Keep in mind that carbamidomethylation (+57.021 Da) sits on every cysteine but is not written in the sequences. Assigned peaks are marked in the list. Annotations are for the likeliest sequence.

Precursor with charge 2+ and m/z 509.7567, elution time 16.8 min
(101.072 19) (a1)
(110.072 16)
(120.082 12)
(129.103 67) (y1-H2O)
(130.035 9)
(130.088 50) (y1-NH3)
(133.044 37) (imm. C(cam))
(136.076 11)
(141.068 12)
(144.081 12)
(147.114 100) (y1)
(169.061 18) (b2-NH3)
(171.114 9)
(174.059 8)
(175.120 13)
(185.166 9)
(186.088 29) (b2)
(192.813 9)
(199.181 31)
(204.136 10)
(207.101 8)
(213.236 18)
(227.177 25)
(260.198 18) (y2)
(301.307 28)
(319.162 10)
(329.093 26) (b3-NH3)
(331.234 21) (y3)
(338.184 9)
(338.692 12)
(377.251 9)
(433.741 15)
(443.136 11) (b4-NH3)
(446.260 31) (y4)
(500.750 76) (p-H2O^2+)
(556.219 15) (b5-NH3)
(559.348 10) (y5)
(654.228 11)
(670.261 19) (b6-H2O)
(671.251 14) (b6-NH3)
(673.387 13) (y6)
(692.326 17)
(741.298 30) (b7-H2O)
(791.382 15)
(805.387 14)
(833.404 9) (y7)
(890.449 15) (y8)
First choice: QGCNLDAIK (confident, 99%)
Modified residues: only the fixed ones | Elemental formula: C41H71N13O15S | Error: +7.4 ppm | Share of listed intensity explained: 64% | Bonds covered: 8 of 8 | From protein: Collagen alpha-1(I) chain (COL1A1, P02452) | Protein's organism: Homo sapiens | Observed mass: 1017.499 Da | Order not fixed by the main ion series: none

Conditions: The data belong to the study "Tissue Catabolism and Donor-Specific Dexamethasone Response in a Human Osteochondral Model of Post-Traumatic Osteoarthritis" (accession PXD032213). The sample originates from Homo sapiens. The sample: material: explant culture medium; clinical group: normal (Collins grade 0-1); treatment: no treatment; time: pooled medium days 3-21; medium: low-glucose phenol red-free DMEM. Protease for the digest: trypsin. Instrument: Q Exactive HF-X; fragmentation: HCD.